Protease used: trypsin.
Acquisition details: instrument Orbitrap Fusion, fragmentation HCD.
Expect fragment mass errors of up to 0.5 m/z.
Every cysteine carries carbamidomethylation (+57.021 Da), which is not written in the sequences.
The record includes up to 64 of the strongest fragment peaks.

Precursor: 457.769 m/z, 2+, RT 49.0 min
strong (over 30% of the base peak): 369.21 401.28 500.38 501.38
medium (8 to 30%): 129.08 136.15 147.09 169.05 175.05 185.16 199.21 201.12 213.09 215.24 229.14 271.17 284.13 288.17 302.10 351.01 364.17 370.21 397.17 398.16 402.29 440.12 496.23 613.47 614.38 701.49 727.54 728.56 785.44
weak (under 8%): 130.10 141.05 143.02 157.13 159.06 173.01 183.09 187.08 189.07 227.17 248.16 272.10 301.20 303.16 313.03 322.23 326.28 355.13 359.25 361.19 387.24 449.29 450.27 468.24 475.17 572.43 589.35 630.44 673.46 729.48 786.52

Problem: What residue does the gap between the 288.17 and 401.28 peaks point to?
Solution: The separation is 113.11, consistent with leucine or isoleucine (L/I) at residue mass 113.08.

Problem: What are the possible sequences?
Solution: EGDIVIIR
Probability correct: 99%

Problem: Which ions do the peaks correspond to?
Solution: 157.13 [y1-H2O]; 159.06 [a2]; 169.05 [b2-H2O]; 175.05 [y1]; 187.08 [b2]; 271.17 [y2-NH3]; 284.13 [b3-H2O]; 288.17 [y2]; 302.10 [b3]; 397.17 [b4-H2O]; 401.28 [y3]; 402.29 [y3 isotope]; 496.23 [b5-H2O]; 500.38 [y4]; 501.38 [y4 isotope]; 613.47 [y5]; 614.38 [y5 isotope]; 728.56 [y6]; 729.48 [y6 isotope]; 785.44 [y7]; 786.52 [y7 isotope]